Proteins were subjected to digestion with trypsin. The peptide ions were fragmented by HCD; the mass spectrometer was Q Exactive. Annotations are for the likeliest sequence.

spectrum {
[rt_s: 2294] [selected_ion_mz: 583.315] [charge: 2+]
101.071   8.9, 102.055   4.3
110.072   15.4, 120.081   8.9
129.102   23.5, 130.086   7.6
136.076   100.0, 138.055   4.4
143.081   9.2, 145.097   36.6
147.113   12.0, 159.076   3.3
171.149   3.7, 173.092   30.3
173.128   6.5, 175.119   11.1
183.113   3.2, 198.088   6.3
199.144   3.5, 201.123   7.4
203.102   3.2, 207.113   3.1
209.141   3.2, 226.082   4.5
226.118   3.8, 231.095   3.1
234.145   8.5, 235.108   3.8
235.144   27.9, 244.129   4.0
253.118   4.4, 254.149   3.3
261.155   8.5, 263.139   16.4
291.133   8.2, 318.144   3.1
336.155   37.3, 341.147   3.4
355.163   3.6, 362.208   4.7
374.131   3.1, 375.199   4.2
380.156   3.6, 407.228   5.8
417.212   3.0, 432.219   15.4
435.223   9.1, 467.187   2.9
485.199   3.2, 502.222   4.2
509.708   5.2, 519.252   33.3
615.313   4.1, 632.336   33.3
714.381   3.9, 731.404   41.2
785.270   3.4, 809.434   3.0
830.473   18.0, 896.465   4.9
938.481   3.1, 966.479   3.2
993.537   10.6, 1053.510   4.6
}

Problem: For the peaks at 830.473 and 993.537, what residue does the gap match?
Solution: For a gap of 163.064, the match is tyrosine (Y), with residue mass 163.063.

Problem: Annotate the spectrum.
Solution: 147.113 [y1 +K], 261.155 [y2 +N], 375.199 [y3 +N], 432.219 [y4 +G], 519.252 [y5 +S], 632.336 [y6 +L], 731.404 [y7 +V], 830.473 [y8 +V], 993.537 [y9 +Y], 173.092 [b2 +TA], 336.155 [b3 +Y], 435.223 [b4 +V], 129.102 [y1-H2O], 130.086 [y1-NH3], 244.129 [y2-NH3], 502.222 [y5-NH3], 615.313 [y6-NH3], 714.381 [y7-NH3], 407.228 [y8-NH3 2+], 318.144 [b3-H2O], 417.212 [b4-H2O], 145.097 [a2], 171.149 [internal VV-CO], 173.128 [internal LS-CO], 183.113 [internal LS-H2O], 199.144 [internal VV], 201.123 [internal LS], 207.113 [internal AY-CO], 235.108 [internal AY], 235.144 [internal YV-CO], 263.139 [internal YV], 362.208 [internal YVV], 136.076 [Y immonium]

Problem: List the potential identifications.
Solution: TAYVVLSGNNK
Posterior probability: 99%

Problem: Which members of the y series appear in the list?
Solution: y1, y2, y3, y4, y5, y6, y7, y8 and y9.

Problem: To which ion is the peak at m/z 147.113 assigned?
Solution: The peak at m/z 147.113 is assigned to y1, which represents the last residue (K), charge 1+.

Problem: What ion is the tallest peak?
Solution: The signal at m/z 136.076 corresponds to Y immonium, namely the immonium ion of tyrosine.